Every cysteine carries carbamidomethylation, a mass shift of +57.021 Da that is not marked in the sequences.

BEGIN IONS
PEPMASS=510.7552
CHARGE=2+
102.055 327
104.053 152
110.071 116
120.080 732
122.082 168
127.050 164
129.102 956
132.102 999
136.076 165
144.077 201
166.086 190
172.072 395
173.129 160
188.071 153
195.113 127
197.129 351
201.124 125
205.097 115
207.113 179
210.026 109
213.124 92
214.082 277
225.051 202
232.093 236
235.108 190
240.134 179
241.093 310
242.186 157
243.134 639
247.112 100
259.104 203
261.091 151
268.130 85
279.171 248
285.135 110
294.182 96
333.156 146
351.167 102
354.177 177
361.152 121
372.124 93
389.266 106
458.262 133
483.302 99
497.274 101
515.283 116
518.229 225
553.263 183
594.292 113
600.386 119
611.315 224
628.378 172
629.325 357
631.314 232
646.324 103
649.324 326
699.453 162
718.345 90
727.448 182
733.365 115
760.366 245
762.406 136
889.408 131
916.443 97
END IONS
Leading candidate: NGSLKEMEL (near certain)
Modifications: none; Precursor mass error: +0.1 ppm; Organism: Caenorhabditis elegans; Measured neutral mass: 1019.496 Da; Residues the ladder does not order: N1-G2, K5-E6
Identified fragments:
- immonium E, 102.055
- immonium M, 104.053
- y(1), 132.102
- a(2), 144.077
- b(2), 172.072
- b(3)-H2O, 241.093
- y(2)-H2O, 243.134
- b(3), 259.104
- b(4)-H2O, 354.177
- internal SLKE, 458.262
- internal KEME, 518.229
- b(6)-H2O, 611.315
- b(6), 629.325
- y(5)-H2O, 631.314
- y(5), 649.324
- b(7), 760.366
- y(6), 762.406
- b(8), 889.408

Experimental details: Sample species: Caenorhabditis elegans. Experimental condition: strain: syp-4::ha(ie29); gfp::cosa-1(meIs8); genotype: HA-tagged SYP-4, GFP-tagged COSA-1; material: meiotic nuclei from germline; time: young adult (48 hours after L1); medium: peptone-enriched nematode growth medium with E. coli OP50; treatment: bait: anti-HA antibody (SYP-4::HA); extract: anti-HA immunoprecipitation, in-gel digestion. Proteins were proteolysed with chymotrypsin.